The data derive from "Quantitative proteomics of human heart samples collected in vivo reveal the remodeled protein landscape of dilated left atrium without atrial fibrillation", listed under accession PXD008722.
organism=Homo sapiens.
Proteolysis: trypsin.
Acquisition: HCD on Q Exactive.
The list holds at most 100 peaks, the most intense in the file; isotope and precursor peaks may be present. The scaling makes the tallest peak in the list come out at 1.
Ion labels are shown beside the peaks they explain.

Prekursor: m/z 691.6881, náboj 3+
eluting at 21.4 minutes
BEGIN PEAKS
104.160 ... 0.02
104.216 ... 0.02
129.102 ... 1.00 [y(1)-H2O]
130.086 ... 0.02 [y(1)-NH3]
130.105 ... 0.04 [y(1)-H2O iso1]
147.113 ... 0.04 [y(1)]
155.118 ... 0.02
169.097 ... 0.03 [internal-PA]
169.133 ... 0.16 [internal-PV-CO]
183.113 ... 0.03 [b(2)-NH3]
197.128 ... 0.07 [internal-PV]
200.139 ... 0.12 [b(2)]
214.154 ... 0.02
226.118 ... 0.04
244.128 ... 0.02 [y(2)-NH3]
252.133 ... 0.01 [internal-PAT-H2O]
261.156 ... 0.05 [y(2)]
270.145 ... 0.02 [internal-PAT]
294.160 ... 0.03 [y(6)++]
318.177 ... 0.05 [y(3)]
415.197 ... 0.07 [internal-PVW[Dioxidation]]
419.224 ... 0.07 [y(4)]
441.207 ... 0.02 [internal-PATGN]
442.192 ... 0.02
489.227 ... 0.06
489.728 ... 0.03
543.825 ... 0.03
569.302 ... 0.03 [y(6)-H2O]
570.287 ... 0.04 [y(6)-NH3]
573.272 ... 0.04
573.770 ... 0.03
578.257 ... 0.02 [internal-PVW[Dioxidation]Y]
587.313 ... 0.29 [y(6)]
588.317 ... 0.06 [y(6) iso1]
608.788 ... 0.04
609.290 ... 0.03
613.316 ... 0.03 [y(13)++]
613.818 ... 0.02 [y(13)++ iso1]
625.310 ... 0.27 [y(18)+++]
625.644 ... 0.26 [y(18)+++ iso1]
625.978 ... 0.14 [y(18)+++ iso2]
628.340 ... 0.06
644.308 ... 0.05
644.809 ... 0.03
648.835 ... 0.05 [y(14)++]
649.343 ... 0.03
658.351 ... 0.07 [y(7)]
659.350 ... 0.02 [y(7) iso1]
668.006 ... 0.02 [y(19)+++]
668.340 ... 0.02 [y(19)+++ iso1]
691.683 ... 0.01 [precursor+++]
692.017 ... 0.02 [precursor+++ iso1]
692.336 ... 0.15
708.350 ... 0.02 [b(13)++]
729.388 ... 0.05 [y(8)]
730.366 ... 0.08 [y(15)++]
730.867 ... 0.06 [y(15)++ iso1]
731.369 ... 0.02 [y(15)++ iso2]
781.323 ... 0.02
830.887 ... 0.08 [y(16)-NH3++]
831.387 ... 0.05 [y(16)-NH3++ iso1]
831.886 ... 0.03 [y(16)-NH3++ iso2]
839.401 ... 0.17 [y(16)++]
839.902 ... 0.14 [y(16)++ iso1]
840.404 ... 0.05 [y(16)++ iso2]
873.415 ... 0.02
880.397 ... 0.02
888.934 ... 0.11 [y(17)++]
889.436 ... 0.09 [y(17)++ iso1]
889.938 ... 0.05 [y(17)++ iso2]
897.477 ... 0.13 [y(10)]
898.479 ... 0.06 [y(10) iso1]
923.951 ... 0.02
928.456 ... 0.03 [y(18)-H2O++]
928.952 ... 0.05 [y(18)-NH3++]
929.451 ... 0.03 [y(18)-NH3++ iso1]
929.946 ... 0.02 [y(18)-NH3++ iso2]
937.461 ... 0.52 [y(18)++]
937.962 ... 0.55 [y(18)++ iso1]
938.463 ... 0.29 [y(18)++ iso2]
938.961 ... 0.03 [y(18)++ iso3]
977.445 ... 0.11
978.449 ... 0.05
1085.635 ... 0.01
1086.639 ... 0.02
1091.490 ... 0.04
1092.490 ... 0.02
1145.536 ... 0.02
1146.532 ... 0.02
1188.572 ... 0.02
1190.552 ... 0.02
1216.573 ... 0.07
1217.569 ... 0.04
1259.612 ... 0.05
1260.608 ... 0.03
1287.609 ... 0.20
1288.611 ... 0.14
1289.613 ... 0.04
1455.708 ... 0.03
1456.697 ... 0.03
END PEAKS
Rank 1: AKPVW[Dioxidation]YAGRDPAAAPATGNK, 90%
Theoretical neutral mass: 2072.0439 Da
Mass error: -0.7 ppm
Matched intensity: 77%
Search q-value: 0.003
Protein: 2-oxoglutarate dehydrogenase complex component E1 (OGDH, Q02218)
Location: 980-999
Neutral mass: 2072.042 Da
Stretches of unproven order: G8-D10, P11-A12, P15-A16